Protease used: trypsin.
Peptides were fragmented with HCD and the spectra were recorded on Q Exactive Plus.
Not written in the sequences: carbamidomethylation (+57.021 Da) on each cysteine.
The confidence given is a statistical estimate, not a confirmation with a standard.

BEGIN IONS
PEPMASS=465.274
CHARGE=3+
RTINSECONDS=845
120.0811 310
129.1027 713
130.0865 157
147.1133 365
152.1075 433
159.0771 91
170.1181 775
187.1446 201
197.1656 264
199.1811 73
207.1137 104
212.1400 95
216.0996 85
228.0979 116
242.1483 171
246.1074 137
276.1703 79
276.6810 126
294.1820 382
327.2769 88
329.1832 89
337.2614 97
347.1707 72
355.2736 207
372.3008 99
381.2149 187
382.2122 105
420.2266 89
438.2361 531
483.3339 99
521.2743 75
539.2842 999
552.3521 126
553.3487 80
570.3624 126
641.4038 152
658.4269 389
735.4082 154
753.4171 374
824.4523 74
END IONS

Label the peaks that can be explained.
imm F = 120.0811, y1-H2O = 129.1027, y1-NH3 = 130.0865, y1 = 147.1133, int SA = 159.0771, int QS = 216.0996, int TGS-H2O = 228.0979, int IQ = 242.1483, int TGS = 246.1074, y2-H2O = 276.1703, b5-H2O^2+ = 276.6810, y2 = 294.1820, a3 = 327.2769, int IQS = 329.1832, b3-H2O = 337.2614, b3 = 355.2736, y3 = 381.2149, y4-H2O = 420.2266, y4 = 438.2361, b4 = 483.3339, y5-H2O = 521.2743, y5 = 539.2842, b5-H2O = 552.3521, b5 = 570.3624, b6 = 641.4038, y6-H2O = 735.4082, y6 = 753.4171, y7 = 824.4523

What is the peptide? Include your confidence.
1. KIIQSAK[hydroxyisobutyryl]TGSFK (confidence 0.90)

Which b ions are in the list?
b3, b4, b5 and b6.

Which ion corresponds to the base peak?
The ion observed at m/z 539.2842 is y5. It represents the last 5 residues (TGSFK), charge 1+.